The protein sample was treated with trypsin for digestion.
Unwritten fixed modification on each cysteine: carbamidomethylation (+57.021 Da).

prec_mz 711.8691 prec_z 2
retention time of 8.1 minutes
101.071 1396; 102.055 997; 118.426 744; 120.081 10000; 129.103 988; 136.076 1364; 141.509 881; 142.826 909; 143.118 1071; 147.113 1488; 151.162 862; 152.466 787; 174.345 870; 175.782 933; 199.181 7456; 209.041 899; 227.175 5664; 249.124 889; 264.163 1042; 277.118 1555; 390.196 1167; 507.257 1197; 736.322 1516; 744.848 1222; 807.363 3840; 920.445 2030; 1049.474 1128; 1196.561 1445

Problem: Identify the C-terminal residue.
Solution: Residue: lysine (K).

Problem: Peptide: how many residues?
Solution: It has 12 residues.

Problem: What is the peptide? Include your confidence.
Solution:
1. LLFELANDCSLK (prob. 0.99)

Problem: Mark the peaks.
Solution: y_1+ (147.113), y_4+ (507.257), y_6+ (736.322), y_7+ (807.363), y_8+ (920.445), y_9+ (1049.474), y_10+ (1196.561), b_2+ (227.175), y_1-H2O+ (129.103), a_2+ (199.181), int(FE-CO) (249.124), int(FE) (277.118), int(LFE) (390.196), immonium E (102.055), immonium F (120.081)

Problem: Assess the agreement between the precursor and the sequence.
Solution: The computed m/z is 711.8685; the error is therefore +0.8 ppm.

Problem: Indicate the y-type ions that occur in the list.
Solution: y1, y4, y6, y7, y8, y9 and y10.

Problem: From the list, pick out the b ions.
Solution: b2.

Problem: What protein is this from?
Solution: Glucose-6-phosphate isomerase (pgi, O25781, Helicobacter pylori), residues 60 to 71.